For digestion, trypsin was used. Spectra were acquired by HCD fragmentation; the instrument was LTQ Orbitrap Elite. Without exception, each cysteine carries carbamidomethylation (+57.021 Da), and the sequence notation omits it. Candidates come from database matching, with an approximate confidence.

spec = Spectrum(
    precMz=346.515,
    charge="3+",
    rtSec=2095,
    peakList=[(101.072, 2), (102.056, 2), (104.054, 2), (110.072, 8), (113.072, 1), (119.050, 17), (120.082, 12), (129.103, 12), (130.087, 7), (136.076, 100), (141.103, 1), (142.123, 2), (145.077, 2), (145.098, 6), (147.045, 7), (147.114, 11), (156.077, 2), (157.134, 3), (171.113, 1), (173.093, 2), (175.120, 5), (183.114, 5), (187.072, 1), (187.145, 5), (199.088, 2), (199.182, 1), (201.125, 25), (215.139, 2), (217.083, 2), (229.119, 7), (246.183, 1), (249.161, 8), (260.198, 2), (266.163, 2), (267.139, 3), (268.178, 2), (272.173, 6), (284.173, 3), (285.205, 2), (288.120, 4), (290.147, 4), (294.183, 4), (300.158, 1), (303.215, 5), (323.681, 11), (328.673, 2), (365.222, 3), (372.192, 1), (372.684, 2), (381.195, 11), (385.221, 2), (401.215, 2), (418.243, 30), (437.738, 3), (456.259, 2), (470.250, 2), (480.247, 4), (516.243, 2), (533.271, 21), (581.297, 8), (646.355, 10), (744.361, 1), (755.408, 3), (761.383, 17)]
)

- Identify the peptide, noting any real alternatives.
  {"YIDLDKRD": 0.99}

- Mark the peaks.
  [(290.147, "y2"), (418.243, "y3"), (533.271, "y4"), (267.139, "y4 2+"), (646.355, "y5"), (323.681, "y5 2+"), (761.383, "y6"), (381.195, "y6 2+"), (437.738, "y7 2+"), (401.215, "y3-NH3"), (516.243, "y4-NH3"), (744.361, "y6-NH3"), (372.192, "y6-H2O 2+"), (372.684, "y6-NH3 2+"), (249.161, "a2"), (201.125, "int(ID-CO)"), (229.119, "int(ID)"), (285.205, "int(KR)"), (136.076, "imm Y")]